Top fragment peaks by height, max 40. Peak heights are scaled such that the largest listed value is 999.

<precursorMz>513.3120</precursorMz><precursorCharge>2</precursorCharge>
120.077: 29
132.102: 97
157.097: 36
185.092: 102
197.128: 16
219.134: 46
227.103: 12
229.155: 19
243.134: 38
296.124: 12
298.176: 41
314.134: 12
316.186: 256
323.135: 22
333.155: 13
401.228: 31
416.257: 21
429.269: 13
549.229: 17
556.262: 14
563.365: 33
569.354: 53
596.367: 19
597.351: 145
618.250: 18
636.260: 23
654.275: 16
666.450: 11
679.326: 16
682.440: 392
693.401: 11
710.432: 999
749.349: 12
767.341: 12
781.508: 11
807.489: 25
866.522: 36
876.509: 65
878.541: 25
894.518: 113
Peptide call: FPRPVLPSL
Match confidence: 99%
Mods: none
Formula: C50H80N12O11
Calculated mass: 1024.6070 Da
Matched intensity: 88%
Bond coverage: 6 of 8
Protein's organism: Homo sapiens
Peak identities: y1 = 132.102; y2 = 219.134; y3 = 316.186; y4 = 429.269; y8 = 878.541; b3 = 401.228; b5 = 597.351; b6 = 710.432; b7 = 807.489; b8 = 894.518; y3-H2O = 298.176; b6-NH3 = 693.401; b8-H2O = 876.509; a5 = 569.354; a6 = 682.440; a8 = 866.522; internal PS-CO = 157.097; internal PS = 185.092; internal PV = 197.128; internal PRPVL = 563.365

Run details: The sample analysed here came from Homo sapiens. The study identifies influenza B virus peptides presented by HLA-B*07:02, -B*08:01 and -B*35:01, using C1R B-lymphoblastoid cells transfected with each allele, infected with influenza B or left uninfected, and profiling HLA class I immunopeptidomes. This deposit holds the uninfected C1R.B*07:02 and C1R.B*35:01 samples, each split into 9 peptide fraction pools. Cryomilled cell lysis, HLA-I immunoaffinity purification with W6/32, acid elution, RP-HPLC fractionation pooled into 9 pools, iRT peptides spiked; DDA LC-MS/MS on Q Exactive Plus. Experimental condition: strain: C1R.B*07:02; material: B-lymphoblastoid cells; genotype: transfected with HLA-B*07:02; treatment: uninfected; extract: HLA class I peptides immunopurified with W6/32 antibody; fraction: pool 8. The peptides under study were measured in the absence of a protease digestion step.